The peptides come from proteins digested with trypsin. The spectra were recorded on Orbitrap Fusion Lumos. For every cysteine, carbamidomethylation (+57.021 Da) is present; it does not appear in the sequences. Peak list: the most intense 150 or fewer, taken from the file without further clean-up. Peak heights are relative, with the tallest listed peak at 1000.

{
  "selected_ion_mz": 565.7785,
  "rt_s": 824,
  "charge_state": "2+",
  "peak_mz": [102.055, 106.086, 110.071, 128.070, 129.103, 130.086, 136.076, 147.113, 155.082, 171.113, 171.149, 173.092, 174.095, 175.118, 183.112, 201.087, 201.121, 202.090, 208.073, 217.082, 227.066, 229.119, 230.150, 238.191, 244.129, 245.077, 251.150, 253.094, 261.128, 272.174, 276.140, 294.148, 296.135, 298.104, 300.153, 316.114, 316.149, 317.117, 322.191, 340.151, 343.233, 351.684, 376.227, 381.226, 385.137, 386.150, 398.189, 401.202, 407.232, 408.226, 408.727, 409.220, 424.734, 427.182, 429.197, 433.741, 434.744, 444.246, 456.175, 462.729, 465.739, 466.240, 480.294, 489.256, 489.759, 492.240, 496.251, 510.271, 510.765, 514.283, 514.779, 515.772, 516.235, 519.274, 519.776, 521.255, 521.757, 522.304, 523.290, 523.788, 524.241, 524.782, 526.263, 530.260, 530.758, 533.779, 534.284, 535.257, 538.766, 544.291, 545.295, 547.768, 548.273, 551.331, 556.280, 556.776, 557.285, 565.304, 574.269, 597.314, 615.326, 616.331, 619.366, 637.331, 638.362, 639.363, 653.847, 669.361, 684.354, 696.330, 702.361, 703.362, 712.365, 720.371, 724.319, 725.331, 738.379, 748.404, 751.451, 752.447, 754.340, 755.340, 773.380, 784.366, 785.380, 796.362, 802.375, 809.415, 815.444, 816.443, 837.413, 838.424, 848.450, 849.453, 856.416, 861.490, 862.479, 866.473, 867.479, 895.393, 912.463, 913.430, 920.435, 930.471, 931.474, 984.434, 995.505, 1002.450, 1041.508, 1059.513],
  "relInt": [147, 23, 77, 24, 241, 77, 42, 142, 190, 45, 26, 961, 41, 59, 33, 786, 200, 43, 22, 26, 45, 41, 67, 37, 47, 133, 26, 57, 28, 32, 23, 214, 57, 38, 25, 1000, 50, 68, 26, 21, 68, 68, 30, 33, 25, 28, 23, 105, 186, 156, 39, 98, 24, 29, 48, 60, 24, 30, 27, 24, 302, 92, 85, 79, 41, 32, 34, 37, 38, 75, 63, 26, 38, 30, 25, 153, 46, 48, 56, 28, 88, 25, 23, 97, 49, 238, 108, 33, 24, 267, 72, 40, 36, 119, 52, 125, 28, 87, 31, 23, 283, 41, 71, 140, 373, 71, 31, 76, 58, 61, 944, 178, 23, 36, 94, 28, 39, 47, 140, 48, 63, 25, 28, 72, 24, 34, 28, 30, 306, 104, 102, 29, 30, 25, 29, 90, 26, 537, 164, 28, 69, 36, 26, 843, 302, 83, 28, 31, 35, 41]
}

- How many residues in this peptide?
  Length: 10 residues.

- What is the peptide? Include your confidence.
  AEDLSAHLM[Oxidation]K 0.99

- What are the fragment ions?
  {"102.06": "immonium E", "110.07": "immonium H", "129.10": "y1-H2O", "130.09": "y1-NH3", "147.11": "y1", "173.09": "a2", "174.10": "a2 M+1", "183.11": "LS-H2O internal", "201.09": "b2", "201.12": "LS internal", "202.09": "b2 M+1", "217.08": "ED-CO internal", "227.07": "ED-H2O internal", "229.12": "DL internal", "230.15": "y2-CH4SO", "245.08": "ED internal", "251.15": "HL internal", "261.13": "LM[Oxidation] internal", "294.15": "y2", "296.14": "SAH internal", "298.10": "b3-H2O", "316.11": "b3", "316.15": "DLS internal", "317.12": "b3 M+1", "343.23": "y3-CH4SO", "351.68": "y6(2+)", "376.23": "y7-CH4SO(2+)", "398.19": "HLM[Oxidation] internal", "401.20": "a4", "407.23": "y3", "408.23": "y7(2+)", "408.73": "y7(2+) M+1", "409.22": "LSAH internal", "429.20": "b4", "433.74": "y8-CH4SO(2+)", "465.74": "y8(2+)", "466.24": "y8(2+) M+1", "480.29": "y4-CH4SO", "516.24": "b5", "521.26": "y9-H2O(2+)", "521.76": "y9-H2O(2+) M+1", "530.26": "y9(2+)", "530.76": "y9(2+) M+1", "533.78": "prec-CH4SO(2+)", "534.28": "prec-CH4SO(2+) M+1", "544.29": "y4", "545.30": "y4 M+1", "551.33": "y5-CH4SO", "556.78": "prec-H2O(2+)", "615.33": "y5", "616.33": "y5 M+1", "638.36": "y6-CH4SO", "639.36": "y6-CH4SO M+1", "684.35": "y6-H2O", "696.33": "a7", "702.36": "y6", "703.36": "y6 M+1", "724.32": "b7", "751.45": "y7-CH4SO", "752.45": "y7-CH4SO M+1", "809.42": "a8", "815.44": "y7", "816.44": "y7 M+1", "837.41": "b8", "838.42": "b8 M+1", "866.47": "y8-CH4SO", "867.48": "y8-CH4SO M+1", "912.46": "y8-H2O", "930.47": "y8", "931.47": "y8 M+1", "1041.51": "y9-H2O", "1059.51": "y9"}

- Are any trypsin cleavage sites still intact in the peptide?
  No missed sites.

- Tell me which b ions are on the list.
  b2, b3, b4, b5, b7 and b8.

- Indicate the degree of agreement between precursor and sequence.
  The m/z should be 565.7792 in theory, so the error is -1.2 ppm.